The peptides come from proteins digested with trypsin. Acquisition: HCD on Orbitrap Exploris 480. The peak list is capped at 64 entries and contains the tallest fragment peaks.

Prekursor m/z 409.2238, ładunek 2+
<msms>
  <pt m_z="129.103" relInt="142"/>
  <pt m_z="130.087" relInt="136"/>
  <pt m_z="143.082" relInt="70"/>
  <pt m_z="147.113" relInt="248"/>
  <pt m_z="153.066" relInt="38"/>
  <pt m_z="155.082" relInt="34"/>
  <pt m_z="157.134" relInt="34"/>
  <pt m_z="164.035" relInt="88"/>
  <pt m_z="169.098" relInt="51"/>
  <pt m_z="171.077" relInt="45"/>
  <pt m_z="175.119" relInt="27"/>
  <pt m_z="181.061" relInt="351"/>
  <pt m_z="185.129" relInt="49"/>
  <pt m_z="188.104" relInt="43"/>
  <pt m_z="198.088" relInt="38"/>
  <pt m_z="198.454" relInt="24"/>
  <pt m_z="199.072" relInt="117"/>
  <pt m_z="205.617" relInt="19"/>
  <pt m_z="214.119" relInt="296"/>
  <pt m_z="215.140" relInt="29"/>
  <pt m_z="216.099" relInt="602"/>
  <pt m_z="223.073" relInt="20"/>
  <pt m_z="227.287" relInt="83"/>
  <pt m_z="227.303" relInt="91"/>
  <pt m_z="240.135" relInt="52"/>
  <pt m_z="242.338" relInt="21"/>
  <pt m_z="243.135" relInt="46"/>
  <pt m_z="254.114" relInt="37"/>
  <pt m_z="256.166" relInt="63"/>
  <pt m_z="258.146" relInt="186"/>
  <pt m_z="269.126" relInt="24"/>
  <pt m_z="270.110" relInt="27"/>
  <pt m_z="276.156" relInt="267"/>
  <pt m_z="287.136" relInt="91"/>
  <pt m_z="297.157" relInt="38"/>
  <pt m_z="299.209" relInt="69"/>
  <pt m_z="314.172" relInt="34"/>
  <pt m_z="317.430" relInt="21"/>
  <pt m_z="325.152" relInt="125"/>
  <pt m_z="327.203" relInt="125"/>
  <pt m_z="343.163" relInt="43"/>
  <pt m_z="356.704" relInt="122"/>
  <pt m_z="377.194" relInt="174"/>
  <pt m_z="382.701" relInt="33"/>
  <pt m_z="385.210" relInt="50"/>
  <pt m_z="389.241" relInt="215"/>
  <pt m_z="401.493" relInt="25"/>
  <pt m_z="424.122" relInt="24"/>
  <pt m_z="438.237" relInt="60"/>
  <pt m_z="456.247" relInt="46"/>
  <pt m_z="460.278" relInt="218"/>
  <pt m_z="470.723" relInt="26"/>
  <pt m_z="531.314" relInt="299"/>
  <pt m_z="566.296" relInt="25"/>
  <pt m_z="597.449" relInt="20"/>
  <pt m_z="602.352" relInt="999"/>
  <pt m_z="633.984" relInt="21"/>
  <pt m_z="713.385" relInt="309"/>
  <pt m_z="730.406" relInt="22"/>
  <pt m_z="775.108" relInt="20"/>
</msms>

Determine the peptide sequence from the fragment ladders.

Given a precursor m/z of 409.2238 and a charge of 2+, the neutral mass equals 816.433 Da.

From a start of water plus a proton (19.018), the y ions read from the C-terminal end:
y1 147.113: +128.095 = K
y2 276.156: +129.043 = E
y3 389.241: +113.085 = L/I
y4 460.278: +71.037 = A
y5 531.314: +71.036 = A
y6 602.352: +71.038 = A
y7 730.406: +128.054 = Q
From the last y ion to the whole peptide (MH+): 87.03 = S

b ions: N-terminus first, starting mass one proton (1.007):
b2 216.099: +215.092 = a gap, perhaps N + T, or Q + S
b3 287.136: +71.037 = A

The peptide that matches is SQAAALEK, with a calculated mass of 816.434 Da. These steps cannot tell L from I.

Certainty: very strong
Fragment annotation: y1 = 147.113, y2 = 276.156, y3 = 389.241, y4 = 460.278, y5 = 531.314, y6 = 602.352, y7 = 730.406, b2 = 216.099, b3 = 287.136, y1-18 = 129.103, y1-17 = 130.087, y2-18 = 258.146, y7-17 = 713.385, y7-18^2+ = 356.704, b2-18 = 198.088, b2-17 = 199.072, b3-18 = 269.126, b3-17 = 270.110, a2 = 188.104, int(AA) = 143.082, int(AL-28) = 157.134, int(AL) = 185.129, int(AAA) = 214.119, int(LE-28) = 215.140, int(LE) = 243.135, int(AAL) = 256.166, int(ALE) = 314.172, int(AAAL) = 327.203, int(AALE) = 385.210